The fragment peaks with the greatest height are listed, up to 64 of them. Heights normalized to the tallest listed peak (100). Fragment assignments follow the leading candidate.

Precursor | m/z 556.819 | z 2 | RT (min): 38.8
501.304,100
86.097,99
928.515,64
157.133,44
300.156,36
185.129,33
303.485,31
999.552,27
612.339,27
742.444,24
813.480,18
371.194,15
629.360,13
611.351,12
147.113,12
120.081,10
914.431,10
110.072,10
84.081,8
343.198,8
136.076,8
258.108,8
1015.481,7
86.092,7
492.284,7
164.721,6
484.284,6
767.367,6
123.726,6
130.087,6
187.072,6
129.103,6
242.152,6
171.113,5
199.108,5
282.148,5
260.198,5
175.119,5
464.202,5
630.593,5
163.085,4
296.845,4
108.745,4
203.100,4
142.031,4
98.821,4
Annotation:
ion	m/z
y1	147.113
y2	260.198
y5	501.304
y6	629.360
y7	742.444
y8	813.480
y9	928.515
y10	999.552
b2	185.129
b3	300.156
b4	371.194
b5	484.284
b6	612.339
y1-H2O	129.103
y1-NH3	130.087
y5-H2O²⁺	242.152
y6-H2O	611.351
b3-H2O	282.148
a2	157.133
a4	343.198
internal AN[+0.9840]	187.072
internal AN[+0.9840]A	258.108
immonium K-NH3	84.081
immonium L/I	86.097
Peptide call: LAN[+0.9840]ALQPGSIK
Chance of being right: 99%
Molecular formula: C49H85N13O16
Matched intensity: 79%
Backbone bonds with an ion: 8 of 10
Protein match: Transgelin (Chd64, Q9VZI1)
Taxon: Drosophila melanogaster
Neutral mass: 1111.623 Da

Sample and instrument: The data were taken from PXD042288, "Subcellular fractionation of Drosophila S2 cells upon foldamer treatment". Derived from Drosophila melanogaster. Sample conditions: material: cultured cells; medium: Schneider's Drosophila medium; time: 48 h. The proteins were cleaved with trypsin. MS instrument: Q Exactive HF | fragmentation: HCD.